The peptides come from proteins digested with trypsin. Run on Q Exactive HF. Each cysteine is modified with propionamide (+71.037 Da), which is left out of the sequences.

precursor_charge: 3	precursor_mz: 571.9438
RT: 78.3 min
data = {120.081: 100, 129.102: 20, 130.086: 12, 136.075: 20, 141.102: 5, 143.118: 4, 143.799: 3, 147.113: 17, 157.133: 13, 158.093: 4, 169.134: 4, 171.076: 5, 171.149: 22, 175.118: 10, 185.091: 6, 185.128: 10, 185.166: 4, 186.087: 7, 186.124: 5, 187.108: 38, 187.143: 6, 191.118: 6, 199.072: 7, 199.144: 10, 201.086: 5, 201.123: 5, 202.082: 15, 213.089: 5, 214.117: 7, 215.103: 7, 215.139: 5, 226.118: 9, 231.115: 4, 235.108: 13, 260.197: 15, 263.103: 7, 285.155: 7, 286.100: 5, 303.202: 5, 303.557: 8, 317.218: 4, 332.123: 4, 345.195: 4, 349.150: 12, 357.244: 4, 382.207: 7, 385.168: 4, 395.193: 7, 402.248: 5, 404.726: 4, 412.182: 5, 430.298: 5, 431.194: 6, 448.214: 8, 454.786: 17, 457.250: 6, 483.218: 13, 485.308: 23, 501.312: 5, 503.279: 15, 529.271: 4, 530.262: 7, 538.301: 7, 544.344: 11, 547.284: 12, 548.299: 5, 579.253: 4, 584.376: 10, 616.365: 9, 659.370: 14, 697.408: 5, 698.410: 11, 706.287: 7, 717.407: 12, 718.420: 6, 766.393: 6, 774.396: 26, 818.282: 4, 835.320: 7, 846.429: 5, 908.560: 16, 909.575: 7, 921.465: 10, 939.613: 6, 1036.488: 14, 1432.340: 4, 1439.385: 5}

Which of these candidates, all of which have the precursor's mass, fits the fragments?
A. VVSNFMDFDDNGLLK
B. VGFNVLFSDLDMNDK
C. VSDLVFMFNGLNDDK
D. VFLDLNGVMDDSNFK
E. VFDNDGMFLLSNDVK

A; VVSNFMDFDDNGLLK. Matched ions (b and y): 11 for A, 1 for B, 2 for C, 1 for D and 1 for E.

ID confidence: confident
Interpreted peaks:
* 147.113 = y1 +K
* 260.197 = y2 +L
* 187.143 = y3++ +L
* 430.298 = y4 +G
* 544.344 = y5 +N
* 659.370 = y6 +D
* 774.396 = y7 +D
* 921.465 = y8 +F
* 1036.488 = y9 +D
* 199.144 = b2 +VV
* 547.284 = b5 +SNF
* 129.102 = y1-H2O
* 130.086 = y1-NH3
* 382.207 = b4-H2O
* 529.271 = b5-H2O
* 530.262 = b5-NH3
* 171.149 = a2
* 285.155 = int. NGL
* 349.150 = int. SNF
* 120.081 = imm. F